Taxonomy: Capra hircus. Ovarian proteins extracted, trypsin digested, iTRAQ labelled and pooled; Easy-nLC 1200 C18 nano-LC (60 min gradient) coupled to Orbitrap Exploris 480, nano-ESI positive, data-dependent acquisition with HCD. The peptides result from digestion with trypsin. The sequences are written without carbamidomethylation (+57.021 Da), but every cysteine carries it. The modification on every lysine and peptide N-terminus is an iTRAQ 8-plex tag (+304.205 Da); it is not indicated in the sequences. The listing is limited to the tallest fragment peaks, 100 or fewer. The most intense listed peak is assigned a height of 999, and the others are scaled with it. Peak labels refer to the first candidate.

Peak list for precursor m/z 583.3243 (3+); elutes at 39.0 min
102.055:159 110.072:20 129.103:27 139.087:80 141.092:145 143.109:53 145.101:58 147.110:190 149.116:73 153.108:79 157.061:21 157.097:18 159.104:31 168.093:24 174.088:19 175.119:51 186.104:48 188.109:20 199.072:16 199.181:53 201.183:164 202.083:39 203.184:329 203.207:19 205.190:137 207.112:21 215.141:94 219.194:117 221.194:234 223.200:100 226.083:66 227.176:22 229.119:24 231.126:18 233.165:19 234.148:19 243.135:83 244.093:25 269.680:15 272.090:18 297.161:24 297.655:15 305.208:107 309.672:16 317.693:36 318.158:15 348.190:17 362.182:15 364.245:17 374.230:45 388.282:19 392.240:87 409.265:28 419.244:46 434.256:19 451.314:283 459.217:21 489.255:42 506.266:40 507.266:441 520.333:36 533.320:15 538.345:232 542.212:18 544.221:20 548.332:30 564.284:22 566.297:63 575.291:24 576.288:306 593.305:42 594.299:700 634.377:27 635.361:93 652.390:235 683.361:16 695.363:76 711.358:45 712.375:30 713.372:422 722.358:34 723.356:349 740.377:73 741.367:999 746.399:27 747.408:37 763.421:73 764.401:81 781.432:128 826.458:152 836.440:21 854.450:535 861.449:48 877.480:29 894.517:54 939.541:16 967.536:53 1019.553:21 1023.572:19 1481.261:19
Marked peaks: y1 = 451.314, y2 = 538.345, y2++ = 269.680, y3 = 652.390, y4 = 781.432, y5 = 894.517, b1 = 392.240, b2 = 507.266, b3 = 594.299, b4 = 741.367, b5 = 854.450, b6 = 967.536, y2-H2O = 520.333, y3-H2O = 634.377, y3-NH3 = 635.361, y3-H2O++ = 317.693, y4-H2O = 763.421, y4-NH3 = 764.401, y5-NH3 = 877.480, b2-H2O = 489.255, b3-H2O = 576.288, b4-H2O = 723.356, b5-H2O = 836.440, a1 = 364.245, a3 = 566.297, a4 = 713.372, a5 = 826.458, a6 = 939.541, int. EN = 244.093, int. SFL = 348.190, E immonium = 102.055
Suggested sequence: SDSFLLENSK 99%
PTMs: only the fixed ones
Elemental formula: C63[13C]14H126N18[15N]2O25
Calculated monoisotopic mass: 1746.9613 Da
Precursor error: -5.9 ppm
Bond coverage: 9 of 9
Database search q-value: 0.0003
Observed mass: 1746.951 Da
Stretches of unproven order: none